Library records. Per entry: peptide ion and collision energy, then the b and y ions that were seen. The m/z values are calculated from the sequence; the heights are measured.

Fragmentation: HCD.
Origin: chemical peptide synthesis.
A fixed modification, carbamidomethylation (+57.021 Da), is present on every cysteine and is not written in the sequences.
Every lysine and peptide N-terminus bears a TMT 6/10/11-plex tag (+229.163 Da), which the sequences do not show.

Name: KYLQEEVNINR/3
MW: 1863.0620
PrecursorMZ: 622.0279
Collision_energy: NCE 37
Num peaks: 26
175.119 375 y1+
289.162 42 y2+
294.218 187 b1++
375.749 270 b2++
402.246 62 y3+
432.291 291 b3++
496.321 312 b4++
516.289 146 y4+
560.842 395 b5++
587.428 104 b1+
615.357 270 y5+
625.363 999 b6++
674.897 416 b7++
731.919 562 b8++
744.400 208 y6+
750.491 42 b2+
788.461 42 b9++
845.482 166 b10++
863.576 42 b3+
873.442 250 y7+
991.634 21 b4+
1001.501 229 y8+
1114.585 146 y9+
1120.677 21 b5+
1249.719 42 b6+
1277.648 208 y10+

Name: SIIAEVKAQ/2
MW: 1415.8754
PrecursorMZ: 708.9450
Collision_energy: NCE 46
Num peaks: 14
147.076 10 y1+
317.202 999 b1+
430.286 859 b2+
543.370 619 b3+
575.371 180 y3+
600.392 40 b7++
614.407 529 b4+
674.440 110 y4+
743.450 639 b5+
803.482 60 y5+
842.518 140 b6+
874.520 80 y6+
987.604 40 y7+
1100.688 10 y8+

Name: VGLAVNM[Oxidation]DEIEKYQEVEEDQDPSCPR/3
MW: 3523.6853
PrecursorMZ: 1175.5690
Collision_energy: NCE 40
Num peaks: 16
175.119 30 y1+
272.172 70 y2+
329.239 100 b1+
386.260 130 b2+
432.202 20 y3+
499.344 160 b3+
519.234 10 y4+
570.381 210 b4+
616.287 999 y5+
669.450 90 b5+
783.493 50 b6+
859.373 80 y7+
974.400 20 y8+
1103.442 20 y9+
1232.485 20 y10+
1331.553 20 y11+